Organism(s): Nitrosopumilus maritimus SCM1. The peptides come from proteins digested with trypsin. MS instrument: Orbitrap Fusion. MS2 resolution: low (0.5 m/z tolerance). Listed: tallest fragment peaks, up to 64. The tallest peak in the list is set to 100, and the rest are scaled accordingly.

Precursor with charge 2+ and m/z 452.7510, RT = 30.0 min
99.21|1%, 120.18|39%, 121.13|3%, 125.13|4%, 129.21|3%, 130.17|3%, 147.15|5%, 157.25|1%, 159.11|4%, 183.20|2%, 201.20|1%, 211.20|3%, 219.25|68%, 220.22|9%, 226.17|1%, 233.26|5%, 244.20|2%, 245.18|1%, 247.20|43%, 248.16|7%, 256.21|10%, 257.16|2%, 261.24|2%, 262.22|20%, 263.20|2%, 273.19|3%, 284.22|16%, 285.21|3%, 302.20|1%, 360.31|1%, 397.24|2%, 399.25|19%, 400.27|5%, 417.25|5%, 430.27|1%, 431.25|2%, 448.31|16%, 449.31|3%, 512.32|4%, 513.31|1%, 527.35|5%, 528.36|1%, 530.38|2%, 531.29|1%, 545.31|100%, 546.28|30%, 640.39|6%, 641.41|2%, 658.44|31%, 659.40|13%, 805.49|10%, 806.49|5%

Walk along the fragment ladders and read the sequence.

For precursor m/z 452.7510 and charge 2+: neutral mass 903.487 Da.

For the y series, read from the C-terminus and start from water plus a proton (19.018):
y1 147.15: +128.13 = K/Q
y2 262.22: +115.07 = D
y3 448.31: +186.09 = W
y4 545.31: +97.00 = P
y5 658.44: +113.13 = L/I
y6 805.49: +147.05 = F
Spacing between the final y ion and MH+: 99.00 = V

Answer: the peptide is VFIPWDK, with calculated mass 903.485 Da. The mass differences alone cannot distinguish L from I or K from Q.

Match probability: 0.99
Peak annotations: 120.18 (imm. F), 129.21 (y1-H2O), 147.15 (y1), 159.11 (imm. W), 219.25 (a2), 247.20 (b2), 262.22 (y2), 273.19 (y4^2), 448.31 (y3), 449.31 (y3 M+1), 527.35 (y4-H2O), 545.31 (y4), 546.28 (y4 M+1), 640.39 (y5-H2O), 658.44 (y5), 659.40 (y5 M+1), 805.49 (y6), 806.49 (y6 M+1)